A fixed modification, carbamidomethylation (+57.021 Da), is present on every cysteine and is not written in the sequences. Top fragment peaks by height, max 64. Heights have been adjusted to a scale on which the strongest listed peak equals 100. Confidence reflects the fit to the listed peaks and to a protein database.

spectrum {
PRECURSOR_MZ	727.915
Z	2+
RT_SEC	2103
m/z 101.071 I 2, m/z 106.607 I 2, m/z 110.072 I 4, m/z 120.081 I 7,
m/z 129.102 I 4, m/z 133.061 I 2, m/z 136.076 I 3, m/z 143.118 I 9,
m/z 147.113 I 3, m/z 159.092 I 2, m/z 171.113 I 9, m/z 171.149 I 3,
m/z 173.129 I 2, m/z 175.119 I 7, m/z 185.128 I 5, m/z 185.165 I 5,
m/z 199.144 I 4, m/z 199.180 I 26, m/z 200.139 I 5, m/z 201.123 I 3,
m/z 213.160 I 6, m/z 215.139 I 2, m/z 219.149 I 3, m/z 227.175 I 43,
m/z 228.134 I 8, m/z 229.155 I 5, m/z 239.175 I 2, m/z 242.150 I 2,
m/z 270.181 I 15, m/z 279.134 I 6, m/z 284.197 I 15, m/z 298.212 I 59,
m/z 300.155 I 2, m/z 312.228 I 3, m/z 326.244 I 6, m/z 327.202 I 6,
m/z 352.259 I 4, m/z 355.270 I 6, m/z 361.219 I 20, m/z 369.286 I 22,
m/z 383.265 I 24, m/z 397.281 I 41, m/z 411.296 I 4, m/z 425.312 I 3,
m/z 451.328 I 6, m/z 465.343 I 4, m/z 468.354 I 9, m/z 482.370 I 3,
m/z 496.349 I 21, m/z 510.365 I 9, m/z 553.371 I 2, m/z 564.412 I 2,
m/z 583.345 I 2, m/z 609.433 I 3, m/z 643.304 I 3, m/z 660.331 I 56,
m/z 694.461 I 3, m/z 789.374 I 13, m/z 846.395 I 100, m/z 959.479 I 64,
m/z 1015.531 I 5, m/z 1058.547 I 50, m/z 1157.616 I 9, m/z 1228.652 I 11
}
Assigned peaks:
175.119 y1
361.219 y3
660.331 y6
789.374 y7
846.395 y8
959.479 y9
1058.547 y10
1157.616 y11
1228.652 y12
227.175 b2
298.212 b3
397.281 b4
496.349 b5
609.433 b6
643.304 y6-NH3
199.180 a2
369.286 a4
468.354 a5
143.118 int. AV-CO
171.113 int. AV
171.149 int. VV-CO
185.128 int. LA
185.165 int. VL-CO
199.144 int. VV
213.160 int. VL
270.181 int. AVV
284.197 int. LAV
300.155 int. LGE
312.228 int. VVL
383.265 int. LAVV
Match: LLAVVLGEPSDSVR - 0.99
PTMs: none
Monoisotopic mass: 1453.8140 Da
Cleavages seen: 9 of 13
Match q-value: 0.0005
Order taken from the database: P9-D11, S12-V13

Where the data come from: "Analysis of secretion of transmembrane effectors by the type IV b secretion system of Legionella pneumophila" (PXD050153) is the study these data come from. organism=Legionella pneumophila. The proteins were cleaved with trypsin. Acquisition details: instrument Q Exactive, fragmentation HCD.